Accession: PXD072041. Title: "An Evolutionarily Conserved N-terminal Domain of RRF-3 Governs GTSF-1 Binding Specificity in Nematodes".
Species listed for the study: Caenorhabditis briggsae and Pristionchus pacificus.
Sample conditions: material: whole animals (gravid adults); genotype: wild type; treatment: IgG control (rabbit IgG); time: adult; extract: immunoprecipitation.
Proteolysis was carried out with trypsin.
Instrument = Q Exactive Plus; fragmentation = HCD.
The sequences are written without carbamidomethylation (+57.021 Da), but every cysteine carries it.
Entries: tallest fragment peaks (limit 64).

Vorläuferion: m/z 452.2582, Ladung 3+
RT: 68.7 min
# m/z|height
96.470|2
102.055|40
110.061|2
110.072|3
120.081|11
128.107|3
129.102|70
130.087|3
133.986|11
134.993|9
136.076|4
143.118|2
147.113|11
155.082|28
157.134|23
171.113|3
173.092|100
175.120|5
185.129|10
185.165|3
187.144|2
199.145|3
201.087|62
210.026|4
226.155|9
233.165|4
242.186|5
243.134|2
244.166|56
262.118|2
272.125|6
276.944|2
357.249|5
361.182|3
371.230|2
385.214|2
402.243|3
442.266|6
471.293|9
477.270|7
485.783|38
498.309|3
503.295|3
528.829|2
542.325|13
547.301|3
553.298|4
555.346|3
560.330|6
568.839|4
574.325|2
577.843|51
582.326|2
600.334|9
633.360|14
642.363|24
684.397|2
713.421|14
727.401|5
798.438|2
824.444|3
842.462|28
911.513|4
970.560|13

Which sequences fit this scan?
AEALKELENLPK, probability 99%

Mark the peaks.
102.06 imm E, 129.10 y1-H2O, 130.09 y1-NH3, 147.11 y1, 157.13 int AL-CO, 173.09 a2, 185.13 int AL, 201.09 b2, 226.16 y2-H2O, 242.19 int LK, 243.13 int EL, 244.17 y2, 272.13 b3, 357.25 y3, 371.23 int LKE, 442.27 int EALK, 471.29 y4, 477.27 y8-NH3++, 485.78 y8++, 542.33 y9++, 547.30 b10-H2O++, 568.84 y10-H2O++, 577.84 y10++, 582.33 y5-H2O, 600.33 y5, 633.36 y11-H2O++, 642.36 y11++, 713.42 y6, 824.44 y7-H2O, 842.46 y7, 970.56 y8